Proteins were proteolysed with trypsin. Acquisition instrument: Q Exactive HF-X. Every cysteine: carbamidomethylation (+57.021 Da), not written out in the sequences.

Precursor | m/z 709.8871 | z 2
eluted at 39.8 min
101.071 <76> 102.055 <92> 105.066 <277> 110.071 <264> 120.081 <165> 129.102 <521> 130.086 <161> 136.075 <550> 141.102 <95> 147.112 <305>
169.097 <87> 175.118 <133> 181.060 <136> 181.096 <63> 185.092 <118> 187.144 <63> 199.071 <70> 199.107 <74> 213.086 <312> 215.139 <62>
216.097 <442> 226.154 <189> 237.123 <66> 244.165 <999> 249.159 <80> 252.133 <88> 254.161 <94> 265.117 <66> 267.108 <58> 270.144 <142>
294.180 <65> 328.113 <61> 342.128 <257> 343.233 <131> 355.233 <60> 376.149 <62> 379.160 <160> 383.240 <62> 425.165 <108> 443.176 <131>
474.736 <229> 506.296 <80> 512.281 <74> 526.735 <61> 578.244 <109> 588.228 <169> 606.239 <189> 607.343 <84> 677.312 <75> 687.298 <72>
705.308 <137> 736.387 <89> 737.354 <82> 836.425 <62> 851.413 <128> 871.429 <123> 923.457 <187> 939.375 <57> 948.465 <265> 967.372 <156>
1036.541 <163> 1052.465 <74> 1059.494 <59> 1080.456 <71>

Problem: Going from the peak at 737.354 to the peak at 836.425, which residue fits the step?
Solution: The gap amounts to 99.071; the matching residue is valine (V) at residue mass 99.068.

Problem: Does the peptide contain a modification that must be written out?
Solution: No, there is none to report.

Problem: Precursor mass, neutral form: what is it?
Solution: 1417.760 Da, where the mass equals 2 times (m/z − 1.00728).

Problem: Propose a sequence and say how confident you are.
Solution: APTILSVANQYNK (99%)

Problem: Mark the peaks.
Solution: 101.071 imm Q; 129.102 y1-H2O; 130.086 y1-NH3; 136.075 imm Y; 141.102 a2; 147.112 y1; 169.097 b2; 252.133 b3-H2O; 270.144 b3; 737.354 y6; 836.425 y7; 923.457 y8; 1036.541 y9

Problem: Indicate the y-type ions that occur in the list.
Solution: y1, y6, y7, y8 and y9.

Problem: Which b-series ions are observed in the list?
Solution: b2 and b3.